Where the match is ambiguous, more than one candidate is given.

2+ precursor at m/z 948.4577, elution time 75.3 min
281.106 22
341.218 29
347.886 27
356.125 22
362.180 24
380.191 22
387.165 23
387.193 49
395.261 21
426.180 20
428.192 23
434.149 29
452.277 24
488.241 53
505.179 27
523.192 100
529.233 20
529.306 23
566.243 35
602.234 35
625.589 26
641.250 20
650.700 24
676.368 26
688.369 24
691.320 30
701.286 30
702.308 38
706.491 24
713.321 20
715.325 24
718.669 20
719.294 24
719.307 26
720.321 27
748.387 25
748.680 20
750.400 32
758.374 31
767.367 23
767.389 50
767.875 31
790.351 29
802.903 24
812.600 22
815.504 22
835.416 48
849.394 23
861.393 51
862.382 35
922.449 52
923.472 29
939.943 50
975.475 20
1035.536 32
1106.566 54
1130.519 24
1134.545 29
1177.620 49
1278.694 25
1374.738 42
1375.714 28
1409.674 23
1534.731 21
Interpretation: FGASC[Carbamidomethyl]PVAALSSFLTPDR [0.99]
Modifications: carbamidomethylation on C5; Matched intensity: 43%; Backbone bonds with an ion: 10 of 17; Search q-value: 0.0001; Precursor neutral mass: 1894.901 Da; Order not fixed by the main ion series: F1-S4, P6-V7, F13-L14, P16-R18
Marked peaks: 387.193 = y3, 428.192 = internal C[Carbamidomethyl]PVA, 488.241 = y4, 505.179 = b5-H2O, 523.192 = b5, 602.234 = b6-H2O, 701.286 = b7-H2O, 719.307 = b7, 748.387 = y6, 758.374 = y14-H2O++, 767.389 = y14++, 790.351 = b8, 835.416 = y7, 861.393 = b9, 922.449 = y8, 939.943 = precursor-NH3++, 1035.536 = y9, 1106.566 = y10, 1130.519 = b12-H2O, 1177.620 = y11

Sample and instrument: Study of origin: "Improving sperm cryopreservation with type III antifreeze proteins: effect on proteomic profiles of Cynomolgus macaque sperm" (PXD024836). The sample: organism: Macaca fascicularis; material: sperm. Digested with trypsin. Instrument: timsTOF Pro.